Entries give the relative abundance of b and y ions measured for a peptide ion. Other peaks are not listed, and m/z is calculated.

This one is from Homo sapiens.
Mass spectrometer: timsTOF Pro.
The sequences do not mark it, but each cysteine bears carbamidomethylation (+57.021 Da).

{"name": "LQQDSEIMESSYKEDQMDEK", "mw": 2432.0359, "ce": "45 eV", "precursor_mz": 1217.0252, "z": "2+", "ms2": [[391.182, 100.0, "y3"], [276.155, 89.7, "y2"], [522.223, 63.2, "y4"], [765.308, 63.2, "y6"], [370.208, 41.2, "b3"], [572.267, 39.7, "b5"], [1074.477, 38.2, "b9"], [814.394, 36.8, "b7"], [485.235, 35.3, "b4"], [894.351, 16.2, "y7"], [650.281, 14.7, "y5"], [701.310, 14.7, "b6"]]}

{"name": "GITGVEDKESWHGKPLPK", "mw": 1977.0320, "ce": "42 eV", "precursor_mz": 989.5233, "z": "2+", "ms2": [[454.302, 100.0, "y4"], [244.166, 95.8, "y2"], [776.478, 78.7, "y7"], [639.419, 75.5, "y6"], [428.250, 73.4, "b5"], [357.250, 71.3, "y3"], [329.182, 70.2, "b4"], [672.320, 70.2, "b7"], [962.557, 59.6, "y8"], [1524.744, 51.1, "b14"], [582.397, 44.7, "y5"], [1306.727, 30.9, "y11"], [800.415, 26.6, "b8"], [557.293, 24.5, "b6"], [1178.632, 22.3, "y10"], [929.457, 18.1, "b9"], [1339.628, 11.7, "b12"]]}

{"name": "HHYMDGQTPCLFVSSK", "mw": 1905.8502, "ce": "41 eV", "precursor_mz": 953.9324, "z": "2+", "ms2": [[567.314, 100.0, "y5"], [937.481, 88.8, "y8"], [869.336, 67.5, "b7"], [275.125, 58.7, "b2"], [420.245, 58.7, "y4"], [684.256, 57.5, "b5"], [970.384, 32.5, "b8"], [1340.551, 28.8, "b11"], [321.177, 17.5, "y3"], [1038.529, 13.7, "y9"]]}

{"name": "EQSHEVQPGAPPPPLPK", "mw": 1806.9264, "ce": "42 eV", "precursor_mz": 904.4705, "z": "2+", "ms2": [[454.302, 100.0, "y4"], [244.166, 78.5, "y2"], [357.250, 36.2, "y3"], [258.108, 33.8, "b2"], [1354.639, 21.5, "b13"], [1451.691, 16.1, "b14"]]}

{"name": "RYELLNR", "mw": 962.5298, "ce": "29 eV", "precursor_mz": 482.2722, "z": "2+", "ms2": [[320.172, 100.0, "b2"], [675.382, 81.6, "b5"], [515.330, 76.3, "y4"], [807.436, 76.3, "y6"], [449.214, 75.0, "b3"], [402.246, 59.2, "y3"], [562.298, 14.5, "b4"], [789.425, 14.5, "b6"]]}

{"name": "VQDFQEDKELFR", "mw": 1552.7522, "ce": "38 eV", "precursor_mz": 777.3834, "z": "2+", "ms2": [[936.479, 100.0, "y7"], [618.288, 77.0, "b5"], [1211.605, 72.4, "y9"], [343.161, 67.8, "b3"], [435.271, 65.5, "y3"], [807.436, 65.5, "y6"], [1326.632, 57.5, "y10"], [490.230, 55.2, "b4"], [1119.495, 52.9, "b9"], [862.358, 47.1, "b7"], [1064.537, 43.7, "y8"], [322.187, 28.7, "y2"], [564.314, 27.6, "y4"], [692.409, 25.3, "y5"]]}

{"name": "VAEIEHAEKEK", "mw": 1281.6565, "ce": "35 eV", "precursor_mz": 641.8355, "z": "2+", "ms2": [[741.389, 100.0, "y6"], [983.516, 85.6, "y8"], [604.330, 85.0, "y5"], [750.378, 80.7, "b7"], [404.250, 74.6, "y3"], [870.432, 72.4, "y7"], [300.155, 69.2, "b3"], [533.293, 63.8, "y4"], [276.155, 45.9, "y2"], [879.421, 45.2, "b8"], [1112.558, 37.6, "y9"], [413.239, 35.1, "b4"], [542.282, 34.4, "b5"], [1183.595, 30.8, "y10"], [679.341, 26.2, "b6"], [1007.516, 21.9, "b9"], [1136.558, 16.5, "b10"]]}

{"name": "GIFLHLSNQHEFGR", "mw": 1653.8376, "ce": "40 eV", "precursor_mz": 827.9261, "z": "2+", "ms2": [[1087.528, 100.0, "y9"], [568.324, 79.8, "b5"], [508.251, 77.5, "y4"], [681.408, 61.8, "b6"], [318.181, 57.3, "b3"], [645.310, 57.3, "y5"], [431.265, 54.0, "b4"], [974.444, 52.8, "y8"], [773.369, 42.7, "y6"], [379.209, 40.5, "y3"], [1224.587, 31.5, "y10"], [1423.712, 25.9, "b12"], [768.440, 23.6, "b7"], [887.412, 12.4, "y7"]]}

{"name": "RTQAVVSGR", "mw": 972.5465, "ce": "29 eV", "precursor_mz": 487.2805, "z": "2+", "ms2": [[418.241, 100.0, "y4"], [386.215, 77.8, "b3"], [517.309, 64.6, "y5"], [716.405, 64.6, "y7"], [556.320, 59.6, "b5"], [799.442, 39.4, "b8"], [742.421, 38.4, "b7"], [457.252, 24.2, "b4"], [817.453, 14.1, "y8"], [588.346, 10.1, "y6"], [655.389, 10.1, "b6"]]}

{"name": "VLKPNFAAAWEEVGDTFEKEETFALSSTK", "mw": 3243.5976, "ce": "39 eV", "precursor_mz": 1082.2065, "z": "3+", "ms2": [[1452.682, 100.0, "y26(2+)"], [1455.714, 78.2, "b26(2+)"], [854.462, 74.4, "y8"], [685.346, 70.5, "y12(2+)"], [1131.557, 68.0, "b20(2+)"], [614.330, 65.4, "b11(2+)"], [620.825, 62.8, "y11(2+)"], [552.350, 59.0, "b5"], [758.880, 52.6, "y13(2+)"], [341.255, 43.6, "b3"], [535.309, 41.0, "y5"], [864.933, 34.6, "b16(2+)"], [814.409, 30.8, "b15(2+)"], [1320.137, 30.8, "b23(2+)"], [753.414, 12.8, "y7"]]}

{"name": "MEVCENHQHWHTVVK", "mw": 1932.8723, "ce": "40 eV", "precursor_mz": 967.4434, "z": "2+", "ms2": [[261.090, 100.0, "b2"], [583.356, 59.1, "y5"], [900.334, 32.4, "b7"], [446.297, 15.5, "y4"], [769.436, 15.5, "y6"], [906.494, 15.5, "y7"]]}

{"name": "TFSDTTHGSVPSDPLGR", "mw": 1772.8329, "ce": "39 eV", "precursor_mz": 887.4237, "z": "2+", "ms2": [[790.337, 100.0, "b7"], [442.277, 95.2, "y4"], [232.140, 69.9, "y2"], [741.389, 62.6, "y7"], [345.224, 44.6, "y3"], [847.358, 35.5, "b8"], [249.123, 33.7, "b2"], [336.155, 33.1, "b3"], [653.278, 33.1, "b6"], [927.489, 32.5, "y9"], [1033.458, 32.5, "b10"], [644.336, 30.7, "y6"], [557.304, 23.5, "y5"], [1222.617, 23.5, "y12"], [552.230, 22.3, "b5"], [1121.570, 21.1, "y11"], [1323.665, 18.1, "y13"], [451.182, 17.5, "b4"], [840.457, 15.1, "y8"], [934.390, 14.5, "b9"], [984.511, 14.5, "y10"], [1332.570, 14.5, "b13"]]}

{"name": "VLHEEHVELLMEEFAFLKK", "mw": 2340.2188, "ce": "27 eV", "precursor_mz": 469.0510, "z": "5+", "ms2": [[487.241, 100.0, "b8(2+)"], [422.719, 74.0, "b7(2+)"], [303.702, 65.3, "y5(2+)"], [606.397, 58.3, "y5"], [388.292, 52.0, "y3"], [275.208, 47.2, "y2"], [373.185, 36.2, "b6(2+)"], [441.758, 35.4, "y7(2+)"], [535.360, 35.4, "y4"], [844.431, 33.1, "b7"], [350.219, 30.7, "b3"], [1142.591, 30.7, "y9"], [973.474, 29.9, "b8"], [745.363, 22.8, "b6"], [543.783, 21.3, "b9(2+)"], [479.261, 18.1, "b4"], [753.466, 8.7, "y6"], [600.325, 7.9, "b10(2+)"], [608.304, 7.9, "b5"], [882.508, 7.9, "y7"], [1086.558, 7.9, "b9"]]}

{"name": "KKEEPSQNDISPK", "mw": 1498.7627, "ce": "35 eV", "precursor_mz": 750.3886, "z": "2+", "ms2": [[244.166, 100.0, "y2"], [444.282, 54.8, "y4"], [257.197, 46.8, "b2"], [1243.580, 33.0, "y11"], [331.198, 31.9, "y3"], [515.282, 30.9, "b4"], [985.495, 30.9, "y9"], [386.240, 28.7, "b3"], [699.367, 28.2, "b6"], [941.469, 26.6, "b8"], [1256.612, 18.1, "b11"], [888.442, 12.8, "y8"], [1056.496, 12.2, "b9"], [1371.675, 11.7, "y12"], [559.309, 6.4, "y5"], [1169.580, 5.9, "b10"], [673.352, 5.3, "y6"], [1114.537, 5.3, "y10"]]}